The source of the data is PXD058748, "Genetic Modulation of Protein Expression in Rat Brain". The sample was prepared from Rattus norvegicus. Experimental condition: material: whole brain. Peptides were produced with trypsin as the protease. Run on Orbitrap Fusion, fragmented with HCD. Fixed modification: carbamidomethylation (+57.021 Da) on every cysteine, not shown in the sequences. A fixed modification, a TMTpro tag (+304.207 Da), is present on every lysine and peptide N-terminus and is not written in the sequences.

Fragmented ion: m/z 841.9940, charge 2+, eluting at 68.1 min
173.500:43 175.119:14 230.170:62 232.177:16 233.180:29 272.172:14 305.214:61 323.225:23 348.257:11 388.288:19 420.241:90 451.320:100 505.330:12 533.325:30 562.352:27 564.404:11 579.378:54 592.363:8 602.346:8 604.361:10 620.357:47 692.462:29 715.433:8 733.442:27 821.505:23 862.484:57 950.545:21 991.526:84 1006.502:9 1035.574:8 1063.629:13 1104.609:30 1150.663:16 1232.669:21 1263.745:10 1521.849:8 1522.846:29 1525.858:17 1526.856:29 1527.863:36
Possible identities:
1) DLSLEEIQK	confident
Formula: C62[13C]14H129N13[15N]4O24
Bonds covered: 8 of 8
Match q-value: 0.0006
Measured neutral mass: 1681.973 Da
Order not fixed by the main ion series: none
Ion assignments:
  451.320 y1
  420.241 b1
  991.526 b6
  305.214 whole tag
  862.484 b5
  579.378 y2
  620.357 b3
  1104.609 b7
  533.325 b2
  692.462 y3
  733.442 b4
  562.352 y2-NH3
  821.505 y4
  950.545 y5
  1232.669 b8
  1150.663 y7
  1063.629 y6
  505.330 a2
  1263.745 y8
  602.346 b3-H2O
  592.363 a3
  715.433 b4-H2O